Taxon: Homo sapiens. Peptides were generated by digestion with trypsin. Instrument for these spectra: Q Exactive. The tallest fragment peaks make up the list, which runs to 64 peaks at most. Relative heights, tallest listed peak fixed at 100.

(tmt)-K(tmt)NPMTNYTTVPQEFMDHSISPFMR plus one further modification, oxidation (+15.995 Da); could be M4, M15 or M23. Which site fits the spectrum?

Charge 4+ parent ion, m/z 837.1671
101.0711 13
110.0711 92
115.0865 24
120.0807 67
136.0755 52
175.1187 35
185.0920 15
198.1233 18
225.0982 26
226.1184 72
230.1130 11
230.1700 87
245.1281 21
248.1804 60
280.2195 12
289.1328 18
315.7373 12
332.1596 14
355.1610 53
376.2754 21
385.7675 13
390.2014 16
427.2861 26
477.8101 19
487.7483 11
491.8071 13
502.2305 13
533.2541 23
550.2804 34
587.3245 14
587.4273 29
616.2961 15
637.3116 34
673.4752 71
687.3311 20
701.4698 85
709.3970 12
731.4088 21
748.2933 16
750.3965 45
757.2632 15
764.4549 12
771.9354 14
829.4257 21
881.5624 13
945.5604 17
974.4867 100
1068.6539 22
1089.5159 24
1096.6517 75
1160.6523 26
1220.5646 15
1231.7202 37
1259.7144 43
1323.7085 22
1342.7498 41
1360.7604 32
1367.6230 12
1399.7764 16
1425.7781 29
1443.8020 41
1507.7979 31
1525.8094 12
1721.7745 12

The modification is assigned to M4: (tmt)-K(tmt)NPM(ox)TNYTTVPQEFMDHSISPFMR. The modification must be on M4, not on M15, to fit b4 at 945.5604, b6 at 1160.6523 and b7 at 1323.7085. M4 fits y5 at 637.3116, y6 at 750.3965 and y8 at 974.4867; the alternative, M23, fails to.

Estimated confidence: 0.99
Peaks accounted for:
mz,ion
101.0711,imm. Q
110.0711,imm. H
120.0807,imm. F
136.0755,imm. Y
175.1187,y1
185.0920,SP internal
198.1233,PQ-CO internal
225.0982,HS internal
226.1184,PQ internal
230.1700,whole tag
245.1281,PF internal
289.1328,y2-NH3
332.1596,SPF internal
355.1610,PQE internal
487.7483,y8^2
502.2305,PQEF internal
533.2541,y4-NH3
550.2804,y4
587.4273,b1
637.3116,y5
673.4752,a2
701.4698,b2
748.2933,PQEFMD internal
750.3965,y6
881.5624,b4-CH4SO
945.5604,b4
974.4867,y8
1089.5159,y9
1096.6517,b6-CH4SO
1160.6523,b6
1220.5646,y10
1259.7144,b7-CH4SO
1323.7085,b7
1360.7604,b8-CH4SO
1367.6230,y11
1507.7979,b9-H2O
1525.8094,b9
1721.7745,y14